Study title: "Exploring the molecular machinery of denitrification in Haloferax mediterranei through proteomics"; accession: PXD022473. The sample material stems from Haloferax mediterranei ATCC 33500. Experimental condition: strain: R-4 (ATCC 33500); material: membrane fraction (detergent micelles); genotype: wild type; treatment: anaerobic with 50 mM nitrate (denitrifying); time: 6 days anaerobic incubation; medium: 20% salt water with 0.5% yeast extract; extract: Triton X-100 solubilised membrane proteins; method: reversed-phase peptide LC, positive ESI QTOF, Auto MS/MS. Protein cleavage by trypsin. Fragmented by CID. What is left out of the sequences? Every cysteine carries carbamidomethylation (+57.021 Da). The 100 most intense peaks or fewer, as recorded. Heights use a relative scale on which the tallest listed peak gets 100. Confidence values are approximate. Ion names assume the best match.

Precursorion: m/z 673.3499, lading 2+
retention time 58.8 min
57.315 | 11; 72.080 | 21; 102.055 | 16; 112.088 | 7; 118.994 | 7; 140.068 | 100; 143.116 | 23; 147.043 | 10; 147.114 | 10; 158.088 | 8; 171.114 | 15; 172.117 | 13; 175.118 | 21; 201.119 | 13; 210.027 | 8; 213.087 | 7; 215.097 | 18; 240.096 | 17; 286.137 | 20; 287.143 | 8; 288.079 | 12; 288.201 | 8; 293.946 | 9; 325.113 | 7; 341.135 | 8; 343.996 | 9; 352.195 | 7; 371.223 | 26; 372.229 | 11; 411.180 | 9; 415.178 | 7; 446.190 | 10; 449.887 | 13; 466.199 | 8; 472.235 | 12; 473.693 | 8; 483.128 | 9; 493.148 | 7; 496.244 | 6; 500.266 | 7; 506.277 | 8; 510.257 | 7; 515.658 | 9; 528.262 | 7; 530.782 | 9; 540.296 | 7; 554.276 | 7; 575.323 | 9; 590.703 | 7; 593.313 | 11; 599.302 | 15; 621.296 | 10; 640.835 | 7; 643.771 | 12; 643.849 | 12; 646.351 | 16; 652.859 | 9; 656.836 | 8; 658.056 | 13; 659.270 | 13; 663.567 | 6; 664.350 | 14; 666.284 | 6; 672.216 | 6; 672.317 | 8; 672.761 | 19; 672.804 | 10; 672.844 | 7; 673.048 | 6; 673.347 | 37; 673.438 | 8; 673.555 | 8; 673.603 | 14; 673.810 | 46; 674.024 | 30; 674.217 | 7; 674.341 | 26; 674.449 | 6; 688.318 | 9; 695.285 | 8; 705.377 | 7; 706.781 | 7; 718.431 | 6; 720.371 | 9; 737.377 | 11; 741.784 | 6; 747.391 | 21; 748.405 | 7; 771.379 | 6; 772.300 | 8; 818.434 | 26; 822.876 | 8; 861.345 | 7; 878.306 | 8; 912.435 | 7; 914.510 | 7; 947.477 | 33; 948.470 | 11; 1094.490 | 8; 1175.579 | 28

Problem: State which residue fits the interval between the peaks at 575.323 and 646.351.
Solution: A difference of 71.028 is observed; it matches alanine (A), residue mass 71.037.

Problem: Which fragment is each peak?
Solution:
175.12	y1
288.20	y2
575.32	y5
646.35	y6
747.39	y7
818.43	y8
947.48	y9
530.78	y10^2
1175.58	y11
171.11	b2
286.14	b3
528.26	b5
599.30	b6
771.38	b8
510.26	b5-H2O
143.12	a2
500.27	a5
664.35	precursor-H2O^2
673.35	precursor^2
72.08	imm. V
102.06	imm. E
112.09	imm. R-NH3
287.14	b3+i

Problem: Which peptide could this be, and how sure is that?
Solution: {"AVDIEATAASELR": "99%"}

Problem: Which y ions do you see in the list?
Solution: y1, y2, y5, y6, y7, y8, y9, y10 and y11.